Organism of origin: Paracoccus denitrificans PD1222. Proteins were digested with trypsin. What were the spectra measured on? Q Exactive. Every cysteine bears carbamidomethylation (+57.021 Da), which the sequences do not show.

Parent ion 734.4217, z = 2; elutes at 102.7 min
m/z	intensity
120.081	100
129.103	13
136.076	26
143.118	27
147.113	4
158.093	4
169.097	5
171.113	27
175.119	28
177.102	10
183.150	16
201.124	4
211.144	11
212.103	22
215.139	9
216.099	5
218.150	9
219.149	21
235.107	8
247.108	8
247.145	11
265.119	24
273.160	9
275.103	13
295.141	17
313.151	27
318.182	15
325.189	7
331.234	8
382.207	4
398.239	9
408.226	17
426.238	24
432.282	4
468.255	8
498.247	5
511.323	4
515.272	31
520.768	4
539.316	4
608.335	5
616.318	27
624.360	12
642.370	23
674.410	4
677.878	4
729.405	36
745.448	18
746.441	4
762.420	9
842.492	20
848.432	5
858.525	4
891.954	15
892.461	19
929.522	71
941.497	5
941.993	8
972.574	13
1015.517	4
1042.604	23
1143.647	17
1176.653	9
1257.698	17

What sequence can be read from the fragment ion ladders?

For the precursor at m/z 734.4217 in charge state 2+, the neutral mass is 1466.829 Da.

The y-ion series, read from the C-terminus, with a start of 19.018 (water plus a proton):
y1 175.119: +156.101 = R
y(n) 515.272: +340.153 = a gap of unknown composition
y(n) 616.318: +101.046 = T
y(n) 729.405: +113.087 = L/I
y(n) 842.492: +113.087 = L/I
y(n) 929.522: +87.030 = S
y(n) 1042.604: +113.082 = L/I
y(n) 1143.647: +101.043 = T
y(n) 1257.698: +114.051 = N
The last y ion falls 210.14 short of MH+, which corresponds to a gap (could be L/I + P, in either order)

b ions: N-terminus first, starting mass one proton (1.007):
b2 211.144: +210.137 = a gap (could be L/I + P, in either order)
b3 325.189: +114.045 = N
b4 426.238: +101.049 = T
b5 539.316: +113.078 = L/I

That gives (210.137 Da)NTLSLLT(340.153 Da)R; these steps do not settle the rest. Read L as L or I.

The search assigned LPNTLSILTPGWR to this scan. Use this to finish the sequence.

- LP: calculated 210.137, observed 210.137
- PGW: calculated 340.154, observed 340.153
Calculated mass 1466.825 Da; observed 1466.829 Da.

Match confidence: firm, 99%
Peak assignments:
mz,ion
158.093,y1-NH3
175.119,y1
183.150,a2
211.144,b2
295.141,internal-PNT-H2O
313.151,internal-PNT
325.189,b3
398.239,a4
408.226,b4-H2O
426.238,b4
498.247,y4-NH3
511.323,a5
515.272,y4
539.316,b5
608.335,b6-H2O
616.318,y5
677.878,y12²⁺
729.405,y6
842.492,y7
929.522,y8
1042.604,y9
1143.647,y10
1257.698,y11